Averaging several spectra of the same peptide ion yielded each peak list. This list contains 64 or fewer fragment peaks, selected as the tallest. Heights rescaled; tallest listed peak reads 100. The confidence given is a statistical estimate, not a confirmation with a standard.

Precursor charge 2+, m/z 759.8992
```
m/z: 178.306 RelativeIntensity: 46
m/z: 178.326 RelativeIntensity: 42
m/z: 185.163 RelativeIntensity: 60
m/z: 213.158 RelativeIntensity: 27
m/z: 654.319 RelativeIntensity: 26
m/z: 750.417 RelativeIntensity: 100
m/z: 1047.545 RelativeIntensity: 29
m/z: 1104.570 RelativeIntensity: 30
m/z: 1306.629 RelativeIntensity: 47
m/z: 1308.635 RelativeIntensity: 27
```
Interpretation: VISDGPEAPHDILR (0.90)
Calculated mass: 1517.7838 Da; Share of listed intensity explained: 67%; Bond coverage: 4 of 13; From protein: DNA-directed RNA polymerase subunit beta' (rpoC, P0A8T7); Protein positions: 1209-1222; Taxon: Escherichia coli; Order not shown by the fragments: V1-I2, S3-D4, P6-A8, P9-R14
Assigned peaks:
a2 185.163
b2 213.158
y6 750.417
y9 1047.545
y10 1104.570
y12 1306.629

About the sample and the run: Organism of origin: Escherichia coli. Fragmentation: HCD.